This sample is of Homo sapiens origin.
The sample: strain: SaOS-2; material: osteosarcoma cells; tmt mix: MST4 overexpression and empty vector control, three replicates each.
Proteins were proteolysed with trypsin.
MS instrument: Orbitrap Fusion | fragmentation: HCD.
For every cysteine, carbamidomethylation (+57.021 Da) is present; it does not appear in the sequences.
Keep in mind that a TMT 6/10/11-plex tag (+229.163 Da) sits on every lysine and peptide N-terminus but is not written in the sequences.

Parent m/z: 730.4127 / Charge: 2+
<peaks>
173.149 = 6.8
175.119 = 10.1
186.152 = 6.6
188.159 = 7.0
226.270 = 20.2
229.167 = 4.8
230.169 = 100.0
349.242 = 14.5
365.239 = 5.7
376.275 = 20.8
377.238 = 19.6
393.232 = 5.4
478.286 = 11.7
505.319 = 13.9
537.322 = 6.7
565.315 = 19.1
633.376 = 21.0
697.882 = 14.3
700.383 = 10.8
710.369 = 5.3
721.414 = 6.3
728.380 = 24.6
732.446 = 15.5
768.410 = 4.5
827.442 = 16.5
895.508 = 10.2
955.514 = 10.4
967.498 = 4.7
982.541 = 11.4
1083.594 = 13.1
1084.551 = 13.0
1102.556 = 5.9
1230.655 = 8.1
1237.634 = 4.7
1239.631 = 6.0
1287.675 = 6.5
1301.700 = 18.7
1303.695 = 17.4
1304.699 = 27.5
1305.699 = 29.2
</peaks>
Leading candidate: FTSYVQEK (0.99)
Molecular formula: C62[13C]8H108N12[15N]2O19 | Intensity explained: 63% | Bond coverage: 7 of 7 | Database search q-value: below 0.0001 | From protein: Ceramide transfer protein (CERT1, Q9Y5P4) | Residues: 609-616 | Neutral mass: 1458.811 Da
Peak labels:
230.169	cleaved tag
349.242	a1
376.275	y1
377.238	b1
478.286	b2
505.319	y2
537.322	a3
565.315	b3
633.376	y3
700.383	a4
710.369	b4-H2O
721.414	precursor-H2O++
728.380	b4
732.446	y4
827.442	b5
895.508	y5
955.514	b6
982.541	y6
1083.594	y7
1084.551	b7